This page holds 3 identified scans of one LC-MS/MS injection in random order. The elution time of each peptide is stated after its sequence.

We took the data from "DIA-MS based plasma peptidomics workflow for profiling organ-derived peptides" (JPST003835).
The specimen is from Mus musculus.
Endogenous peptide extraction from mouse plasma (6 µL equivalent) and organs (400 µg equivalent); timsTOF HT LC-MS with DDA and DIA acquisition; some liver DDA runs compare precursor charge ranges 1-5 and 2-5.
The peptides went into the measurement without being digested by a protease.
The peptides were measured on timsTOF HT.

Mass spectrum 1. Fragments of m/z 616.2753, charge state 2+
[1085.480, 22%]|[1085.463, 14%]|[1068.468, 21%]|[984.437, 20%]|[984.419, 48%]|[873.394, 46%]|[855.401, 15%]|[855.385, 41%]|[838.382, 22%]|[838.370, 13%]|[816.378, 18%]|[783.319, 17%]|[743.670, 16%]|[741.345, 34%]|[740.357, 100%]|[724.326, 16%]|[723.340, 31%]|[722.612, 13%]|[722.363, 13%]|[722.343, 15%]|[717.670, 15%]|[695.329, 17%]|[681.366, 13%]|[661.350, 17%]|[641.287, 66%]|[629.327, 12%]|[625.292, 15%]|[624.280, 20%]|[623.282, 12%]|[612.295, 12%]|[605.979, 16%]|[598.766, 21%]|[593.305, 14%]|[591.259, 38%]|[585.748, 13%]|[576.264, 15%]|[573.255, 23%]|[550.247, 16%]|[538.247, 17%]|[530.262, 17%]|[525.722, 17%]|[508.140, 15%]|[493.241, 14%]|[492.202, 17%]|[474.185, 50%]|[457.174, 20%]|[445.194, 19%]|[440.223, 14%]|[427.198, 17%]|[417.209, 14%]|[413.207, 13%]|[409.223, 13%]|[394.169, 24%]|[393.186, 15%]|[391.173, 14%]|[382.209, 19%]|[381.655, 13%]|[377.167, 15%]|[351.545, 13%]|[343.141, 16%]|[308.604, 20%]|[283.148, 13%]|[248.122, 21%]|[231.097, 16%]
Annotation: 248.12 [y2 +TQ] | 377.17 [y3 +E] | 492.20 [y4 +D] | 591.26 [y5 +V] | 816.38 [y7 +PQ] | 873.39 [y8 +G] | 231.10 [b2 +TE] | 641.29 [b6] | 740.36 [b7 +V] | 855.39 [b8 +D] | 984.42 [b9 +E] | 1085.48 [b10 +T] | 474.19 [y4-18] | 573.26 [y5-18] | 623.28 [b6-18] | 722.34 [b7-18] | 723.34 [b7-17] | 838.37 [b8-17] | 1068.47 [b10-17] | 382.21 [internal GPQV] | 445.19 [internal VDET]
Candidate: TEQGPQVDETQ (prob. 0.99)
Retention time: 8.7 min

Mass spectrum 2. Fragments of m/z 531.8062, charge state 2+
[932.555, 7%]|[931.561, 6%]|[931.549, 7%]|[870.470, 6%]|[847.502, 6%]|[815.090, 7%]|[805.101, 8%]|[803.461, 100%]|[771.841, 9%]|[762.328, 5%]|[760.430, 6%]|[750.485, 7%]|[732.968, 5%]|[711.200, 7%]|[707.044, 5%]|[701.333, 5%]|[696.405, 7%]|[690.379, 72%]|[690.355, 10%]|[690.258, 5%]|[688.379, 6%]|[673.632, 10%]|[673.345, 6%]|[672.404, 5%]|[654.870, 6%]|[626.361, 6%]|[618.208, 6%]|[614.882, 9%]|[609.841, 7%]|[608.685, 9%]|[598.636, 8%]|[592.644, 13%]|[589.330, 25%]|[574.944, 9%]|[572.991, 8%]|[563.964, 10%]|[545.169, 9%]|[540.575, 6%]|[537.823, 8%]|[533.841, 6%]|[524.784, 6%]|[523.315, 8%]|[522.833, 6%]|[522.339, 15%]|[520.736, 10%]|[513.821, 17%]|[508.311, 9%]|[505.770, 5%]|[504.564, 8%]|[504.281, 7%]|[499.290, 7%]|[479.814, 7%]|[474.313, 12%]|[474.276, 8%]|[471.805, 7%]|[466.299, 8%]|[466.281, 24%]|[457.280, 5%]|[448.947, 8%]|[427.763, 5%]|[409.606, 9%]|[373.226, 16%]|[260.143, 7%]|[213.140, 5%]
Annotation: 589.33 [y5] | 690.38 [y6 +T] | 803.46 [y7 +L] | 931.56 [y8 +K] | 466.28 [y8^2+] | 260.14 [b2 +MK] | 373.23 [b3 +L] | 474.28 [b4 +T] | 457.28 [y4-17] | 673.35 [y6-17] | 870.47 [b8-18]
Candidate: MKLTDSVLR (prob. 0.99)
Retention time: 20.0 min

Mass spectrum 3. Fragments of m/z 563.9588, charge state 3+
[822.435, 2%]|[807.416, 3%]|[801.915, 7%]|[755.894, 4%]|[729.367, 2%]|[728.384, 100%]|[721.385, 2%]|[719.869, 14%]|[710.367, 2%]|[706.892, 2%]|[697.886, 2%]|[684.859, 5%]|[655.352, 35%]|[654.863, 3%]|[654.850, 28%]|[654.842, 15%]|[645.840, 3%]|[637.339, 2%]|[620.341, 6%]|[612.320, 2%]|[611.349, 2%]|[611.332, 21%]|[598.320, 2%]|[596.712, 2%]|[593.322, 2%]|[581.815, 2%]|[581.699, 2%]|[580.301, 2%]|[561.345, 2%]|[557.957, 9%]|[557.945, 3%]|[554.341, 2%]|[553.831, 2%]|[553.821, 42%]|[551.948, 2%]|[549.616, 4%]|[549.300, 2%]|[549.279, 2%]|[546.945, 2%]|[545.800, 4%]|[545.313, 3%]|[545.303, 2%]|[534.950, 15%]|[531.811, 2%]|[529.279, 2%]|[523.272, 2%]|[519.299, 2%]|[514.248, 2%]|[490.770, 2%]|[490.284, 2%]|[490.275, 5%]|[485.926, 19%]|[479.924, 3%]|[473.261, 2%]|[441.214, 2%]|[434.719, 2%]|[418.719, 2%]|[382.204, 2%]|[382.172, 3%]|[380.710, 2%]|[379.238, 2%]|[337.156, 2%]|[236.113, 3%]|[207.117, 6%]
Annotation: 620.34 [y6] | 721.39 [y7 +T] | 822.44 [y8 +T] | 553.82 [y10^2+ +KR] | 611.33 [y11^2+ +D] | 654.85 [y12^2+ +S] | 728.38 [y13^2+ +F] | 485.93 [y13^3+] | 801.92 [y14^2+ +F] | 534.95 [y14^3+] | 382.17 [b3 +SFF] | 434.72 [b7^2+] | 545.30 [y10-17^2+] | 645.84 [y12-18^2+] | 719.87 [y13-17^2+] | 755.89 [b13-17^2+] | 207.12 [a2] | 557.96 [prec-18^3+] | 655.35 [y12^2+ iso1]
Candidate: SFFSDKRTTTTRVGS (prob. 0.99)
Retention time: 13.2 min